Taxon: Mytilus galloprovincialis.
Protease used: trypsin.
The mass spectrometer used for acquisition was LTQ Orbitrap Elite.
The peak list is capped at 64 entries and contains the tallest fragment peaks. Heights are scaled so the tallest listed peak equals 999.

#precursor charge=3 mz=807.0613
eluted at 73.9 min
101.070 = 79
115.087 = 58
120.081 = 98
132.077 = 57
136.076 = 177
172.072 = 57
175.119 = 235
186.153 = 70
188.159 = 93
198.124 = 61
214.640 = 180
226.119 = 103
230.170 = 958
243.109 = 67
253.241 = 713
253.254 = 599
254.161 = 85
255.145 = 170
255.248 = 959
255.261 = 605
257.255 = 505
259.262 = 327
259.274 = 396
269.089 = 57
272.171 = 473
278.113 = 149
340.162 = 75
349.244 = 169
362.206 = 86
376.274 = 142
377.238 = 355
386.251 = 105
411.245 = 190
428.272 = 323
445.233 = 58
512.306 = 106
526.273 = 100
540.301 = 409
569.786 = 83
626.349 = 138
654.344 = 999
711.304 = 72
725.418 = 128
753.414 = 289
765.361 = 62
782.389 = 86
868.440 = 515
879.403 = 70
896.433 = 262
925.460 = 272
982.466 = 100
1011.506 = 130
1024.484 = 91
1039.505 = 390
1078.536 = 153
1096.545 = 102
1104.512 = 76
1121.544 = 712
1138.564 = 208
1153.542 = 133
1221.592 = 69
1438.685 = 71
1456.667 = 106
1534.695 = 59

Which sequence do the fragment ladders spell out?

The precursor's neutral mass is 2418.162 Da, given m/z 807.0613 and charge 3+.

The y-ion series, read from the C-terminus, with a start of 19.018 (water plus a proton):
y1 175.119: +156.101 = R
y2 272.171: +97.052 = P
y3 428.272: +156.101 = R
y? 1138.564: +710.292 = an unresolved gap
From the final y ion to the full peptide (MH+): 1280.61 = an unresolved gap

For the b series, read from the N-terminus and start from a proton (1.007):
b1 377.238: +376.231 = F with the terminal +229.16
b2 540.301: +163.063 = Y
b3 654.344: +114.043 = N
b4 753.414: +99.070 = V
b5 868.440: +115.026 = D
b6 925.460: +57.020 = G
b7 1039.505: +114.045 = N
b8 1153.542: +114.037 = N

Joining the ladders at b 1153.542 and y 1138.564: 128.07 = Q

That gives [+229.1629]-FYNVDGNNQ(710.292 Da)RPR; these steps do not settle the rest.

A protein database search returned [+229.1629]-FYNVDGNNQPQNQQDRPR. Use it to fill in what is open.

Gap 710.292 -> PQNQQD (710.298)
The peptide's calculated mass is 2418.163 Da.

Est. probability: 99%
Matched peaks:
* 101.070 = immonium Q
* 120.081 = immonium F
* 136.076 = immonium Y
* 172.072 = GN internal
* 175.119 = y1
* 198.124 = QP-CO internal
* 214.640 = y3 2+
* 226.119 = QP internal
* 230.170 = whole tag
* 243.109 = NQ internal
* 254.161 = y2-H2O
* 255.145 = y2-NH3
* 272.171 = y2
* 278.113 = YN internal
* 340.162 = NQP internal
* 349.244 = a1
* 377.238 = b1
* 411.245 = y3-NH3
* 428.272 = y3
* 512.306 = a2
* 526.273 = y4-NH3
* 540.301 = b2
* 569.786 = y9 2+
* 626.349 = a3
* 654.344 = b3
* 711.304 = PQNQQD internal
* 725.418 = a4
* 753.414 = b4
* 782.389 = y6-NH3
* 868.440 = b5
* 896.433 = y7-NH3
* 925.460 = b6
* 1011.506 = a7
* 1024.484 = y8-NH3
* 1039.505 = b7
* 1121.544 = y9-NH3
* 1138.564 = y9
* 1153.542 = b8
* 1534.695 = y13-NH3